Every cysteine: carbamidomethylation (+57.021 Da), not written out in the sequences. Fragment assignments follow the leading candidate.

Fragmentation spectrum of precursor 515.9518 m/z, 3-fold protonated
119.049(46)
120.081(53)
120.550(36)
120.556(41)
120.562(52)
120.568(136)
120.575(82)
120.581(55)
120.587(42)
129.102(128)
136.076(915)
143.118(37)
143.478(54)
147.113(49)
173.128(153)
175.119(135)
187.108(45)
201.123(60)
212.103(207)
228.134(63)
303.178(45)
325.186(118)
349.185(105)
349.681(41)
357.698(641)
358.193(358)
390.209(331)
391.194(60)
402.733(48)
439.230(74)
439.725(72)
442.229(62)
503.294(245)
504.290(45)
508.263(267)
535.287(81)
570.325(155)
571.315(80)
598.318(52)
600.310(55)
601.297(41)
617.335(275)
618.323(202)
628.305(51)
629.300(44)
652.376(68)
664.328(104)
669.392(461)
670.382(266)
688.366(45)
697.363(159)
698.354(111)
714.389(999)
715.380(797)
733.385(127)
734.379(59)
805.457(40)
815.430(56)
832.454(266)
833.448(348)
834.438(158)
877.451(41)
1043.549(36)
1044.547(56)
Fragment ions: y1 +R 175.119 | y2 +Q 303.178 | y3 +S 390.209 | y4 +I 503.294 | y5 +N 617.335 | y6 +P 714.389 | y6(2+) 357.698 | y7 +Y 877.451 | y7(2+) 439.230 | b5 570.325 | b6 +V 669.392 | b7 +Y 832.454 | b9 +PN 1043.549 | y5-NH3 600.310 | y6-NH3 697.363 | y6-NH3(2+) 349.185 | y12-NH3(2+) 715.380 | b3-NH3 325.186 | b7-NH3 815.430 | internal IS-CO 173.128 | internal IS 201.123 | internal PN 212.103 | internal NL 228.134 | internal NLDV 442.229 | imm(Y) 136.076
Peptide: VKNLDVYPNISQR (high)
Modified residues: none
Molecular formula: C68H112N20O21
Theoretical neutral mass: 1544.8311 Da
Mass error: +1.6 ppm
Intensity explained: 64%
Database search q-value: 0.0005
Observed mass: 1544.834 Da
Residues the ladder does not order: V1-D5

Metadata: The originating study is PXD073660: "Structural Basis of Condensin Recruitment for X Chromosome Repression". The material is from Caenorhabditis elegans. Experimental condition: treatment: BS3 cross-linking; dose: 0.5 mM BS3; extract: in-gel trypsin digest of cross-linked bands. The proteins were cleaved with trypsin. MS/MS acquired on Orbitrap Ascend.